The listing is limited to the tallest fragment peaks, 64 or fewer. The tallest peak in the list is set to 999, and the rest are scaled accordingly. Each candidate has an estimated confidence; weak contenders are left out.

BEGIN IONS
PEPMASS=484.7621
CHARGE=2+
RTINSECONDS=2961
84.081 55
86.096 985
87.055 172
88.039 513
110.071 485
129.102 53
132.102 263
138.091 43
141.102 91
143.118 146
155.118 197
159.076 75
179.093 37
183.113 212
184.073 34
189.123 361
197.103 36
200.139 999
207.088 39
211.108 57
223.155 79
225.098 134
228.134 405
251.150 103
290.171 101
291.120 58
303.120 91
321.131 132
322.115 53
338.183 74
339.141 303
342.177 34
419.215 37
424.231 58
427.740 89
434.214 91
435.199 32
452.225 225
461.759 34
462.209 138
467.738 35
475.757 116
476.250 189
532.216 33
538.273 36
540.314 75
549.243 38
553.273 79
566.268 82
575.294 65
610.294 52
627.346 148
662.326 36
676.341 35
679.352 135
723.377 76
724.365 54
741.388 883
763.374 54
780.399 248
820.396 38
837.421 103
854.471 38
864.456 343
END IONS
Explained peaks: 200.14: a2, 86.10: immonium L/I, 741.39: y7, 110.07: immonium H, 228.13: b2, 189.12: y2, 339.14: internal NSH, 132.10: y1, 780.40: b7, 452.23: internal LNSH, 476.25: p-NH3++, 87.06: a1, 627.35: y6, 679.35: b6, 225.10: internal SH, 321.13: internal NSH-H2O, 475.76: p-H2O++, 837.42: b8, 251.15: internal HI, 290.17: y3, 427.74: y8++, 566.27: b5, 223.16: internal HI-CO, 723.38: y7-H2O, 540.31: y5, 159.08: internal TG, 338.18: internal SHI, 211.11: b2-NH3, 724.37: y7-NH3, 763.37: b7-NH3, 207.09: internal SH-H2O, 549.24: b5-NH3, 820.40: b8-NH3, 854.47: y8, 419.22: b8++, 662.33: b6-NH3, 538.27: a5, 197.10: internal SH-CO, 342.18: b3
Possible identities:
1) NLNSHITGL (99%)
Modified residues: none; Chemical formula: C41H69N13O14; Mass error: +1.0 ppm; Cleavages seen: 8 of 8; Residues whose order the peaks leave open: none

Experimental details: Source organism: Homo sapiens. Sample details: run type: fraction series; strain: SK-N-MC expressing HLA-A*02:01; material: cells; health: Ewing sarcoma; treatment: interferon gamma; dose: 100 IU/mL; time: 24 h; extract: HLA class I peptides (bb7.2 immunoprecipitation); fraction: 8. Which protease was used? None; the peptides were measured undigested. Which instrument and fragmentation? Orbitrap Fusion and HCD.